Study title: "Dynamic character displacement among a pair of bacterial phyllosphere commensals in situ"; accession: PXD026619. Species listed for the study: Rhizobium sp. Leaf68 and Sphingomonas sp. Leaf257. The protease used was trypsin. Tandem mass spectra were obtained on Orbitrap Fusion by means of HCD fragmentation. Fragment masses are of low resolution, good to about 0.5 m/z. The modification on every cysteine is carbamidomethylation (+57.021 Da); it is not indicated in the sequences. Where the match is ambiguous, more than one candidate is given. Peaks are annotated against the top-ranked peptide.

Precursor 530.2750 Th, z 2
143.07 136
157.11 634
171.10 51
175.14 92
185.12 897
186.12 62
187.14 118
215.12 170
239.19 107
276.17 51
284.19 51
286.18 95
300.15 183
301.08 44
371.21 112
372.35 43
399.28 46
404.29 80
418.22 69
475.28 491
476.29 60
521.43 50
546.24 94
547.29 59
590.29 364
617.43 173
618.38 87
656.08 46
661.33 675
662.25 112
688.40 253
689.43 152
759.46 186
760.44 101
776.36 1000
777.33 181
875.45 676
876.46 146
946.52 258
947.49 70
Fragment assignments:
175.14 y(1)
276.17 y(2)
404.29 y(3)
475.28 y(4)
590.29 y(5)
661.33 y(6)
776.36 y(7)
875.45 y(8)
946.52 y(9)
185.12 b(2)
284.19 b(3)
399.28 b(4)
157.11 a(2)
371.21 a(4)
521.43 parent-H2O^2+
476.29 y(4) iso1
662.25 y(6) iso1
777.33 y(7) iso1
876.46 y(8) iso1
947.49 y(9) iso1
Peptide candidates:
#1 IAVDADAQTR [0.99]
Modified residues: none | Molecular formula: C43H74N14O17 | Calculated mass: 1058.5356 Da | Precursor error: -0.2 ppm | Backbone bonds with an ion: 9 of 9 | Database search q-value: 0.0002 | Residues whose order the peaks leave open: none